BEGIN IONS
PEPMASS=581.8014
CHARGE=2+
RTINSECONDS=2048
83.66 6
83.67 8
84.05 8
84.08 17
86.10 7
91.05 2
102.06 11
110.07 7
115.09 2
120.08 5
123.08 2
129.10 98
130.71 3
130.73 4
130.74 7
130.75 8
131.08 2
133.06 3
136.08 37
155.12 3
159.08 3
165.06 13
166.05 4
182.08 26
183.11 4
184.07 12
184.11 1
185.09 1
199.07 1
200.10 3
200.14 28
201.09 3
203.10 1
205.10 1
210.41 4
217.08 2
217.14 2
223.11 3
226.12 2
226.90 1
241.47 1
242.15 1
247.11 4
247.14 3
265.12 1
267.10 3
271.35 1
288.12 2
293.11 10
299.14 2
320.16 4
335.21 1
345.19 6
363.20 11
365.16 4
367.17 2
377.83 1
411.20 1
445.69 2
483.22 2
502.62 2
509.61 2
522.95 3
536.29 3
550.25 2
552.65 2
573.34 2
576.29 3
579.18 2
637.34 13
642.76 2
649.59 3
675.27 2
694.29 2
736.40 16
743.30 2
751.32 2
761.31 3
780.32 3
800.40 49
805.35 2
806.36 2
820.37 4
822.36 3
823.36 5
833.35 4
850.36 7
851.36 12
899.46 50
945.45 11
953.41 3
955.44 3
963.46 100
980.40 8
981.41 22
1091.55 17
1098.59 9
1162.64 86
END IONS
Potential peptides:
1) AKYYTRITM(ox)	firm
Mods: oxidation on M9
Formula: C52H83N13O15S
Theoretical neutral mass: 1161.5852 Da
Intensity explained: 44%
Protein's organism: Homo sapiens
Neutral mass: 1161.588 Da
Order taken from the database: R6-I7
Interpreted peaks:
| m/z | ion |
|---|---|
| 963.46 | y7 |
| 899.46 | y7-CH4SO |
| 800.40 | y6 |
| 136.08 | Y immonium |
| 200.14 | b2 |
| 1091.55 | y8 |
| 84.08 | K-NH3 immonium |
| 736.40 | y6-CH4SO |
| 637.34 | y5 |
| 363.20 | b3 |
| 102.06 | y1-CH4SO |
| 945.45 | y7-H2O |
| 86.10 | L/I immonium |
| 345.19 | b3-H2O |
| 166.05 | y1 |
| 183.11 | b2-NH3 |
| 536.29 | y4 |
| 267.10 | y2 |
| 573.34 | y5-CH4SO |
| 203.10 | y2-CH4SO |
| 335.21 | a3 |

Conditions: The sample material stems from Homo sapiens. The workflow contained no protease digestion step. The data come from Q Exactive HF.